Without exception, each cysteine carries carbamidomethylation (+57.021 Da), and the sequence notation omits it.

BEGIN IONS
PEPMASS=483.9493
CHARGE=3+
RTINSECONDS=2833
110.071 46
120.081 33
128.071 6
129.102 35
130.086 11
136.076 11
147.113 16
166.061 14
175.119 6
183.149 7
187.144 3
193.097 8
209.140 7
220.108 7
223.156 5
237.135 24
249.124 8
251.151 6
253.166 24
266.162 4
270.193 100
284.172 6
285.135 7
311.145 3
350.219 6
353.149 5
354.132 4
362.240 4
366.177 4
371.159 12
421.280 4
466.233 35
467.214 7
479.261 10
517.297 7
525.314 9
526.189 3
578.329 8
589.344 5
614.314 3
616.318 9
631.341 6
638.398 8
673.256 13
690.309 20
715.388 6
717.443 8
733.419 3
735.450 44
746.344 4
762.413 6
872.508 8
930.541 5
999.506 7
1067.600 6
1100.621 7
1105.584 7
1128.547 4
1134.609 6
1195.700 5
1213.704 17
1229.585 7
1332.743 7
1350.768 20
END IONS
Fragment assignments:
147.113: y(1)
284.172: y(2)
525.314: y(4)
638.398: y(5)
735.450: y(6)
872.508: y(7)
1100.621: y(9)
1213.704: y(10)
1350.768: y(11)
237.135: b(2)
350.219: b(3)
578.329: b(5)
715.388: b(6)
129.102: y(1)-H2O
130.086: y(1)-NH3
266.162: y(2)-H2O
1195.700: y(10)-H2O
1332.743: y(11)-H2O
209.140: a(2)
366.177: internal LDH
479.261: internal HILD
589.344: internal PLIQH
110.071: imm(H)
Best candidate: VHILDHPLIQHK 0.99
PTMs: none
Share of listed intensity explained: 41%
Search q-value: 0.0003
Measured neutral mass: 1448.826 Da
Residues whose order the peaks leave open: L4-D5, I9-Q10

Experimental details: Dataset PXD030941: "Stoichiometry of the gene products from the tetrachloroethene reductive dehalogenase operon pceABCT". The digestion used trypsin. Analysis was carried out on Orbitrap Exploris 480.